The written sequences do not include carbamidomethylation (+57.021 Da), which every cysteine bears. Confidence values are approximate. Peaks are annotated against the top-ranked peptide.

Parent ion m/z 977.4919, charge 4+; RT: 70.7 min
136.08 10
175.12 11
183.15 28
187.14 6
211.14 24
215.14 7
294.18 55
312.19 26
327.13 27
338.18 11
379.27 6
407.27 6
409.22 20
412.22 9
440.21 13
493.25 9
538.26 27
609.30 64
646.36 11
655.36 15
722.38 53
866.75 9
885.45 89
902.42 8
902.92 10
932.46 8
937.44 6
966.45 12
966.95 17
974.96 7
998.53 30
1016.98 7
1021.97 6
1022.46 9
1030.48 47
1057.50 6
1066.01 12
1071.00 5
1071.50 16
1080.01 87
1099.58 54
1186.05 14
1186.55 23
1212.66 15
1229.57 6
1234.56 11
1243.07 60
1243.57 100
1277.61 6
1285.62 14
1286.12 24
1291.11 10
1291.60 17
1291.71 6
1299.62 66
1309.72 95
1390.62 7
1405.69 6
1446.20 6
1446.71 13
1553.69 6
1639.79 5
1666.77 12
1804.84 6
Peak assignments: y1 at 175.12, y2 at 338.18, y3 at 409.22, y4 at 538.26, y5 at 609.30, y6 at 722.38, y7 at 885.45, y8 at 998.53, y9 at 1099.58, y10 at 1212.66, y11 at 1309.72, y11++ at 655.36, b12 at 1390.62, b13 at 1553.69, b14 at 1666.77, b15++ at 902.42, b16++ at 966.45, b17++ at 1030.48, b18++ at 1080.01, b20++ at 1186.05, b21++ at 1243.07, b22++ at 1299.62, b22+++ at 866.75, y11-H2O at 1291.71, y11-H2O++ at 646.36, b11-H2O at 1243.57, b17-NH3++ at 1021.97, b18-H2O++ at 1071.00, b18-NH3++ at 1071.50, b21-NH3++ at 1234.56, b22-NH3++ at 1291.11, b25-H2O++ at 1446.20, b25-NH3++ at 1446.71, IP-CO internal at 183.15, LT-CO internal at 187.14, IP internal at 211.14, LT internal at 215.14, PLT-H2O internal at 294.18, PLT internal at 312.19, PDN internal at 327.13, QVPD internal at 440.21, HQQV internal at 493.25, imm Y at 136.08, b15++ isotope at 902.92, b16++ isotope at 966.95, b17-NH3++ isotope at 1022.46, b20++ isotope at 1186.55, b22-NH3++ isotope at 1291.60
Proposed sequence: NNDEATAIREFEYIHQQVPDNIPLTLYLAEAYR
Reliability: 0.99
Next best: none found
Chemical formula: C175H264N46O56
Theoretical neutral mass: 3905.9224 Da
Share of listed intensity explained: 90%
Protein match: Bacteriophage adsorption protein A (nfrA, P31600)
Residues: 60-92
Organism: Escherichia coli
Residues the ladder does not order: N1-E12, P19-D20

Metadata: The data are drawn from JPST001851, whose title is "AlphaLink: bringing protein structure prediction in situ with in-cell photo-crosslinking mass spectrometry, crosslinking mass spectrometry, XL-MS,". Taxon: Escherichia coli. Experimental condition: run type: fraction series; strain: K12; material: cells; treatment: photo-leucine labelling and in-cell UV crosslinking; dose: 0.75 mM photo-leucine; time: 22 h growth; medium: M9 minimal medium with 0.2% glucose; extract: membrane fraction, crosslinked peptides enriched by SCX and SEC; fraction: SCX18_SEC6. Digested with trypsin. Run on Orbitrap Fusion Lumos.